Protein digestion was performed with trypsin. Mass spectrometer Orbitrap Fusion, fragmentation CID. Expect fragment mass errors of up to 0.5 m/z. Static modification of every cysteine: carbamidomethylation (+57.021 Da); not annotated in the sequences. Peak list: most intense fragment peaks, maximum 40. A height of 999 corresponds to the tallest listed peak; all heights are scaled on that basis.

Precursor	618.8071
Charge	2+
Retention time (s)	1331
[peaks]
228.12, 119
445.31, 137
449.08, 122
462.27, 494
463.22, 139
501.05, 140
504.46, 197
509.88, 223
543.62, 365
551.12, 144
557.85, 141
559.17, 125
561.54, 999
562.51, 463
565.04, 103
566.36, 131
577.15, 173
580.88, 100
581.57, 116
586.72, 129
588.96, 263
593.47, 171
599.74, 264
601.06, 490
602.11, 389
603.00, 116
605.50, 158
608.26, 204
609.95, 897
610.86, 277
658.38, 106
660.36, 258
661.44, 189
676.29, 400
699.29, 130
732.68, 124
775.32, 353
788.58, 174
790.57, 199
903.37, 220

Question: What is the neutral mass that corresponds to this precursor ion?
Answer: Applying (m/z − 1.00728) × 2 yields 1235.600 Da.

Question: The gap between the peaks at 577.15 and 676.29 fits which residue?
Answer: Here the gap is 99.14, a match for valine (V) with its residue mass of 99.07.

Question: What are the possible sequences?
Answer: SMDDKVVGSNGK (0.99)

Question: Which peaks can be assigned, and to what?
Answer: b4 = 449.08 | y5 = 462.27 | y5 isotope = 463.22 | y10²⁺ = 509.88 | b5-H2O = 559.17 | y6 = 561.54 | y6 isotope = 562.51 | b5 = 577.15 | precursor-H2O²⁺ = 609.95 | b6-H2O = 658.38 | y7 = 660.36 | b6 = 676.29 | b7 = 775.32 | y8 = 788.58 | y9 = 903.37

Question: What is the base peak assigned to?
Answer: The identity of the m/z 561.54 peak is y6: the last 6 residues (VGSNGK), charge 1+.

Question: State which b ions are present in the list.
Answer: b4, b5, b6 and b7.

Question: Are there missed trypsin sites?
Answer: Missed cleavage count: 1; located after K5.

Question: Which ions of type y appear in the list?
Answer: y5, y6, y7, y8, y9 and y10.